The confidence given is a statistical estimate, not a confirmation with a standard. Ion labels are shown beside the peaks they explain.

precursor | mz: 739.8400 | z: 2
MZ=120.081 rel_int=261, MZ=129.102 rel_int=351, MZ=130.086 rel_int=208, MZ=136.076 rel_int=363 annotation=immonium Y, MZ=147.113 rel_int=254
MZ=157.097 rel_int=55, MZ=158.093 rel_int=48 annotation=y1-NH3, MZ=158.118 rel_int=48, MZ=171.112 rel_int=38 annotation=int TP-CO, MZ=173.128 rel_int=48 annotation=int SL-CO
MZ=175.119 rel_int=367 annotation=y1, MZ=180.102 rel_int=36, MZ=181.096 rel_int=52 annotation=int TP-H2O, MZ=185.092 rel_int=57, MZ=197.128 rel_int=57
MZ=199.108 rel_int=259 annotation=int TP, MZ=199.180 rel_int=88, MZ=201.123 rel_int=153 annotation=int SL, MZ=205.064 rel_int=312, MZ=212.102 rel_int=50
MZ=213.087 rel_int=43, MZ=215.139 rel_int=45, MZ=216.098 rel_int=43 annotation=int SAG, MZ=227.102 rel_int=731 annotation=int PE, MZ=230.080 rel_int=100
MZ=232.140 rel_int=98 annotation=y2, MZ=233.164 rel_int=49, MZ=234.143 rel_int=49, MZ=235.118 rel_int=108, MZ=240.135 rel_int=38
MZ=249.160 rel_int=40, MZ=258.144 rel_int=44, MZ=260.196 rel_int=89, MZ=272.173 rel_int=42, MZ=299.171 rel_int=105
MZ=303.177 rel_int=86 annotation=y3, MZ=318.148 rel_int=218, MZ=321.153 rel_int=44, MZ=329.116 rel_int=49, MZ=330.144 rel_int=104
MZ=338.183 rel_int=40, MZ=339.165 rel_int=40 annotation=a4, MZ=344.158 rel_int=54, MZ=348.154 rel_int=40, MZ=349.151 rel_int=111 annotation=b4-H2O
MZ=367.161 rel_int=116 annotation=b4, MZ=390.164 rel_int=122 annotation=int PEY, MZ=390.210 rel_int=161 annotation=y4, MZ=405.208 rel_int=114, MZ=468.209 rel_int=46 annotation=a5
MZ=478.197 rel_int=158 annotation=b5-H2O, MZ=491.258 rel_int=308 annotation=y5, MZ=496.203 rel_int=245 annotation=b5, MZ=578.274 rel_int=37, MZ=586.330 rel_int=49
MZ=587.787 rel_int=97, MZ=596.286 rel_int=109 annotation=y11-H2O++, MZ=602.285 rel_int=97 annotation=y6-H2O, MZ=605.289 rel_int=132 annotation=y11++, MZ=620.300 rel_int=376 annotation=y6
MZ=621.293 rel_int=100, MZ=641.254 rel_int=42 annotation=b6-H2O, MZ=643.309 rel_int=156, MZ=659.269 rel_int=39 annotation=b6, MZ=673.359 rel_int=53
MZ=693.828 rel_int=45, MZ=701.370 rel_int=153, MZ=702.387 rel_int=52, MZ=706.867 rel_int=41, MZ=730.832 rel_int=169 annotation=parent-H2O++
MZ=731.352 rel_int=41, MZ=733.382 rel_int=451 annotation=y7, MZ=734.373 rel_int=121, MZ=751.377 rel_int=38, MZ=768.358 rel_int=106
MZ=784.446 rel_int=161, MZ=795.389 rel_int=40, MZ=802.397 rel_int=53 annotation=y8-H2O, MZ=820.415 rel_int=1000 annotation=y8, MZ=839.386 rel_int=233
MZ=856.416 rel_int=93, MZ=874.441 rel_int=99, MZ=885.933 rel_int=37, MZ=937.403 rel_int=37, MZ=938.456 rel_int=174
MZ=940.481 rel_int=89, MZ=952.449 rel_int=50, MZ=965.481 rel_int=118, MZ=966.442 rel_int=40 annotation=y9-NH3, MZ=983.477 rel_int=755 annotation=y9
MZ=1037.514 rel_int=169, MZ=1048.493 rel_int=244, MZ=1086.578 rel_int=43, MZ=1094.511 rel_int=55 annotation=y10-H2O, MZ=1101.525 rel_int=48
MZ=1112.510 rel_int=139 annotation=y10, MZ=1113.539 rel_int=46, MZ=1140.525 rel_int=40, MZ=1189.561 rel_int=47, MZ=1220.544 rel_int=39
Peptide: (-17.03)-QGTPEYSLETSAGR (prob. 98%)
Modifications: cyclisation to pyroglutamate on the N-terminus; Formula: C62H95N17O25; Precursor error: -2.1 ppm; Bonds covered: 11 of 13; Protein: Homeobox protein Hox-B9 (HOXB9, P17482); Protein positions: 131-144; Observed mass: 1477.665 Da; Residues the ladder does not order: Q1-T3

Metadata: In terms of species, the sample is from Homo sapiens. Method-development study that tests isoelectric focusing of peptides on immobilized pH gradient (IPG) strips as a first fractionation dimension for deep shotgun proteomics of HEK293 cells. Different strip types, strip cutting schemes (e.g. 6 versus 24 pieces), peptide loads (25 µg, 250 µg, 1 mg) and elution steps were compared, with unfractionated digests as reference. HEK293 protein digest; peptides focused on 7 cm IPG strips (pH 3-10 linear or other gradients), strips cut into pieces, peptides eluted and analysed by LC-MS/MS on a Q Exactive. Sample conditions: run type: fraction series; strain: HEK293; material: cells; dose: 250 µg peptide; fraction: 03. Digested with trypsin. The method of fragmentation was HCD.